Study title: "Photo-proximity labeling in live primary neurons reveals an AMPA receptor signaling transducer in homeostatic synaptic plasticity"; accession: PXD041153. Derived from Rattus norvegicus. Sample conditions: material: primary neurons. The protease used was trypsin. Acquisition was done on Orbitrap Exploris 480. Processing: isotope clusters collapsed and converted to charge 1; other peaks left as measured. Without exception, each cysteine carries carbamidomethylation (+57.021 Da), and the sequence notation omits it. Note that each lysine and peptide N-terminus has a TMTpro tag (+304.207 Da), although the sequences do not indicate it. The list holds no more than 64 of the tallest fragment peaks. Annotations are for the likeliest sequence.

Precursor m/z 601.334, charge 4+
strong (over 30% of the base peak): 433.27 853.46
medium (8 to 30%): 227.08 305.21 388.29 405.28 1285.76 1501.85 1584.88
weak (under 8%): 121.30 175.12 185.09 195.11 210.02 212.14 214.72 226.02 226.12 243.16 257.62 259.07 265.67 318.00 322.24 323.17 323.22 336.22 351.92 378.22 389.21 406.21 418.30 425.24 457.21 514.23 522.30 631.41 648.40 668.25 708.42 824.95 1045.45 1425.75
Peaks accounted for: 175.12 y1 | 185.09 PS internal | 195.11 PP internal | 226.12 PQ internal | 305.21 tag ion | 323.17 PPQ internal | 405.28 a1 | 406.21 y3-NH3 | 433.27 b1 | 522.30 y4 | 853.46 y7 | 1285.76 y8
Candidate: QPPQM[+15.9949]SQKPSFVTFR (strong)
Formula: C96[13C]14H174N24[15N]4O29S; Monoisotopic mass: 2401.3073 Da; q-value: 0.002; Species: Rattus norvegicus; Precursor neutral mass: 2401.307 Da; Residues whose order the peaks leave open: P2-Q7, P9-F11, V12-F14